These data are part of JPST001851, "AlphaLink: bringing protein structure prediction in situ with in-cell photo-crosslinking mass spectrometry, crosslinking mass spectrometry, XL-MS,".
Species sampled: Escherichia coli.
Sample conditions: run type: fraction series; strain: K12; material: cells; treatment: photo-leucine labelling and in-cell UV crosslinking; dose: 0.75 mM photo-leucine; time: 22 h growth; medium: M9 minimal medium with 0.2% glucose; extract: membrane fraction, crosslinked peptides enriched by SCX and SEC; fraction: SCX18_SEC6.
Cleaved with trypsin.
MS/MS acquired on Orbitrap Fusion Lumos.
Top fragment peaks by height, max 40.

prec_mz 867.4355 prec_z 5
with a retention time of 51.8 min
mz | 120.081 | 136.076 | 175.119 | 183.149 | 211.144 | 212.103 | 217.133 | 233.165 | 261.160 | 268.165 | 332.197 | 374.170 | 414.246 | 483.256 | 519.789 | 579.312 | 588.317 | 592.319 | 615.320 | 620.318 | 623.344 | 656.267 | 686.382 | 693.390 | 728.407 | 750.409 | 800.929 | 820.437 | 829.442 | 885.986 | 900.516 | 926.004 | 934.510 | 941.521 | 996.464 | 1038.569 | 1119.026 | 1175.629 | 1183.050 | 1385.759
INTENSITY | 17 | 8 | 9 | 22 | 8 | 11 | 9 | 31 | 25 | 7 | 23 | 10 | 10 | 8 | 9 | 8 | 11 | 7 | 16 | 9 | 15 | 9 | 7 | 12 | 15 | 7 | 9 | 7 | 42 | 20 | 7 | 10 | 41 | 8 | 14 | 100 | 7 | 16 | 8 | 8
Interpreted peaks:
mz,ion
1038.569,y10
829.442,y16(2+)
934.510,y18(2+)
233.165,a2
261.160,b2
332.197,b3
183.149,PL-CO internal
885.986,y17(2+)
120.081,F immonium
1175.629,y11
615.320,y6
728.407,y7
623.344,y18(3+)
996.464,b17(2+)
693.390,y13(2+)
212.103,NP internal
588.317,y11(2+)
926.004,y18-NH3(2+)
374.170,FPE internal
414.246,y4
175.119,y1
519.789,y10(2+)
656.267,PEHYE internal
800.929,y15(2+)
483.256,PLGTN internal
211.144,PL internal
1183.050,b20(2+)
1385.759,y13
579.312,y11-H2O(2+)
941.521,y9
136.076,Y immonium
750.409,y14(2+)
820.437,y16-H2O(2+)
268.165,PLG internal
Putative peptide: LFALDKM(ox)AEGPFPEHYEPFETPLGTNPLHPNVISNPAAR
Reliability: 90%
Elemental formula: C198H294N50O58S | Calculated monoisotopic mass: 4332.1314 Da | Mass error: +2.2 ppm | Share of listed intensity explained: 93% | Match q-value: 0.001 | Precursor neutral mass: 4332.141 Da | Order not shown by the fragments: L1-F2, L4-E17, P18-E20, P27-L28, N31-V32, S34-N35, P36-A38